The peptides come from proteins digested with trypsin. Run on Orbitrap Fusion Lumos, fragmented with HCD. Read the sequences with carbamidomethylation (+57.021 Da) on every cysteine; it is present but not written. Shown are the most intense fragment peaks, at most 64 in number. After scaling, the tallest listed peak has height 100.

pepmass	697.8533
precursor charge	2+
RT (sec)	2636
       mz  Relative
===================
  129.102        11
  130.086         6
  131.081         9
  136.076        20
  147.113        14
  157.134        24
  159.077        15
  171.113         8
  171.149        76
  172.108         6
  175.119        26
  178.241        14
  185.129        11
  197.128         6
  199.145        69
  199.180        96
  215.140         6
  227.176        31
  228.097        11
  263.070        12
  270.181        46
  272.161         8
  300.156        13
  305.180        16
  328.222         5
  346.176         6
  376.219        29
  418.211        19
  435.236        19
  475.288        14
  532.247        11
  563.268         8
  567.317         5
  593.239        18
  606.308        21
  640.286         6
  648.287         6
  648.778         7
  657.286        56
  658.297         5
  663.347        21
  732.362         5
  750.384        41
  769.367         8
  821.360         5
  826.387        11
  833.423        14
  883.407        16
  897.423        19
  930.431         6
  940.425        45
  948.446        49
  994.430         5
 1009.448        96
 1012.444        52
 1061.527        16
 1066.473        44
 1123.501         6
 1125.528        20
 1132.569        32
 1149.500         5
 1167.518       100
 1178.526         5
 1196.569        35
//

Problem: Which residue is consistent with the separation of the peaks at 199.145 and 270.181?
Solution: The residue matching the gap of 71.036 is alanine (A), residue mass 71.037.

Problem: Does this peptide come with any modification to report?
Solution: Yes, this peptide has oxidation on M6.

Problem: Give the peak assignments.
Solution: 147.113 y1 | 305.180 y3 | 376.219 y4 | 475.288 y5 | 663.347 y7 | 750.384 y8 | 897.423 y9 | 1012.444 y10 | 1125.528 y11 | 563.268 y11^2 | 1196.569 y12 | 199.145 b2 | 270.181 b3 | 732.362 b7 | 129.102 y1-H2O | 130.086 y1-NH3 | 833.423 y9-CH4SO | 948.446 y10-CH4SO | 994.430 y10-H2O | 1061.527 y11-CH4SO | 1132.569 y12-CH4SO | 171.149 a2 | 300.156 internal ALD

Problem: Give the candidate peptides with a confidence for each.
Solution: VVALDM[+15.9949]SGMVAGTK (99%)

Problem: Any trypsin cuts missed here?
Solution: Count: 0.